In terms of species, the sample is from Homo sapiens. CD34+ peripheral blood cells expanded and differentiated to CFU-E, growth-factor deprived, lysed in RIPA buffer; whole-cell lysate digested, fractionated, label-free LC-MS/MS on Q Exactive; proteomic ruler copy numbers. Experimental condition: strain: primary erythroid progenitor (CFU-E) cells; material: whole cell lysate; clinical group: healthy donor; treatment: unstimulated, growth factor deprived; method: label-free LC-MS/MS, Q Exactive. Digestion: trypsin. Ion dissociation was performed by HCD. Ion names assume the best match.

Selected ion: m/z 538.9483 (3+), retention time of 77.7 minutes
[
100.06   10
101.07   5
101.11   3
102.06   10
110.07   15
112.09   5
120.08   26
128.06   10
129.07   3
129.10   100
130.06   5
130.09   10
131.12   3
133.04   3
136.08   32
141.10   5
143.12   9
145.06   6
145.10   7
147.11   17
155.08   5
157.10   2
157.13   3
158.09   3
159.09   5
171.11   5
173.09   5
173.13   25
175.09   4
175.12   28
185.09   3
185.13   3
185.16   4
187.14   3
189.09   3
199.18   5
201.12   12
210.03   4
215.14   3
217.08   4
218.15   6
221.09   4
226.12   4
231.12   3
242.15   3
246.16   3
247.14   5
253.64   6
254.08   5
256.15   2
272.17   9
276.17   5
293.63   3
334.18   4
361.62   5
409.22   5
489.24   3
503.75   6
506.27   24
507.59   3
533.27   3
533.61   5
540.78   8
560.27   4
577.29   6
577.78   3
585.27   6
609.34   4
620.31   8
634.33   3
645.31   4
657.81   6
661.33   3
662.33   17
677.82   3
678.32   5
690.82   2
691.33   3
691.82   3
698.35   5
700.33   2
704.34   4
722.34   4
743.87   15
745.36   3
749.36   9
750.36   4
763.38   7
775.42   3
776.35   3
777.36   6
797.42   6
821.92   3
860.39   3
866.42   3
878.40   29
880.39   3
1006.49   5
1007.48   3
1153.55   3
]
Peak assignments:
ion	m/z
y(1) +R	175.12
y(2) +A	246.16
y(3) +Y	409.22
y(4) +P	506.27
y(4)^2	253.64
y(5) +N	620.31
y(6) +E	749.36
y(7) +E	878.40
y(8) +K	1006.49
y(8)^2	503.75
y(9) +F	1153.55
y(9)^2	577.29
y(11)^2 +GL	662.33
y(12)^2 +Y	743.87
b(5)	609.34
y(1)-NH3	158.09
y(4)-NH3	489.24
y(7)-H2O	860.39
a(1)	101.11
p-NH3^3	533.27
int YGL	334.18
imm E	102.06
imm R-NH3	112.09
imm F	120.08
imm Y	136.08
p-NH3^3+i	533.61
Best candidate: KYGLFKEENPYAR
P(correct): 0.99
Modified residues: none | Precursor error: +1.8 ppm | Intensity explained: 36% | Species: Homo sapiens | Neutral mass: 1613.823 Da | Residues whose order the peaks leave open: G3-L4